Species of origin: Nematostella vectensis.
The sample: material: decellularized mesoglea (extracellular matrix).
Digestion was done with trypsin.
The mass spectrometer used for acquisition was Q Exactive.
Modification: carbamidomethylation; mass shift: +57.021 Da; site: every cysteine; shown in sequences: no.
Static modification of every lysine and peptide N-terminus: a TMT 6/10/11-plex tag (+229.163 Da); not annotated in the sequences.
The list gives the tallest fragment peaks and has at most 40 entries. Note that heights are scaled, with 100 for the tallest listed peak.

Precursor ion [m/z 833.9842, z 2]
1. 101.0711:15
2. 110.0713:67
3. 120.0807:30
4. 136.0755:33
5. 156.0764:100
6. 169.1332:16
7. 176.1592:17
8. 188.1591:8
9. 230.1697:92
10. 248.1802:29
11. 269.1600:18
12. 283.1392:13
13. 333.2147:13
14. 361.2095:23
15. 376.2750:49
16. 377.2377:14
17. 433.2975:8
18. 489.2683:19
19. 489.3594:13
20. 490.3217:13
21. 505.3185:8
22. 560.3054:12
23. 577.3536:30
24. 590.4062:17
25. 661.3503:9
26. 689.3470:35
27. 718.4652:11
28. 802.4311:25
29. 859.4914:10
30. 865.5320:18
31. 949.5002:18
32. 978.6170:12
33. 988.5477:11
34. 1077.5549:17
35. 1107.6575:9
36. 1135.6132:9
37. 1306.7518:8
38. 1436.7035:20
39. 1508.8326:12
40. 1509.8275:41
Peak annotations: {"imm. Q": 101.0711, "imm. F": 120.0807, "intact tag": 230.1697, "a1": 333.2147, "b1": 361.2095, "y1": 376.2750, "b2": 489.2683, "y2": 489.3594, "b3": 560.3054, "y3": 590.4062, "a4": 661.3503, "b4": 689.3470, "y4": 718.4652, "b5": 802.4311, "y5": 865.5320, "b6": 949.5002, "y6": 978.6170, "b7": 1077.5549, "y7": 1107.6575, "y9": 1306.7518}
Candidate sequences:
- MQAELFQTLK | 99%
PTMs: only the fixed ones | Calculated monoisotopic mass: 1665.9530 Da | Mass error: +0.5 ppm | Matched intensity: 48% | Bonds covered: 9 of 9 | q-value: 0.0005